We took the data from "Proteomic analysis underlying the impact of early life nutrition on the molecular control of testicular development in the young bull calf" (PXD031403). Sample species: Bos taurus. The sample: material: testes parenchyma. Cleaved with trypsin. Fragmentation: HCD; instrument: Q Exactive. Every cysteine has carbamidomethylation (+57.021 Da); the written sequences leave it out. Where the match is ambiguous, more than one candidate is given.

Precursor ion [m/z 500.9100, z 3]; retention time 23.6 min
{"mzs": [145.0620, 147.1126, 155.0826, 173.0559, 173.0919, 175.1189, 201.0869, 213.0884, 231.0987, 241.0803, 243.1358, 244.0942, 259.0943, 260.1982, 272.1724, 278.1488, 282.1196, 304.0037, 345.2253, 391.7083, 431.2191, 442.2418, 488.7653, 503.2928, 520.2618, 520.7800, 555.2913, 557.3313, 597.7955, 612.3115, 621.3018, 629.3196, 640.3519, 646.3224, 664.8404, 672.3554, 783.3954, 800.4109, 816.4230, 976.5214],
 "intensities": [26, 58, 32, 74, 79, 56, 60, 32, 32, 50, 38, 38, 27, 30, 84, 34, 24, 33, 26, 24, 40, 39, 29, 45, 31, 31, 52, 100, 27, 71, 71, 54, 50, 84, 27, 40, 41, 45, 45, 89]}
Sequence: DGASGHPGPIGP(+15.99)P(+15.99)GPR
P(correct): 0.70
Observed mass: 1499.708 Da
Peak annotations:
* 175.1189 = y1
* 272.1724 = y2
* 442.2418 = y4
* 555.2913 = y5
* 278.1488 = y5++
* 612.3115 = y6
* 976.5214 = y10
* 488.7653 = y10++
* 629.3196 = y13++
* 664.8404 = y14++
* 173.0559 = b2
* 244.0942 = b3
* 145.0620 = a2
* 282.1196 = int SGH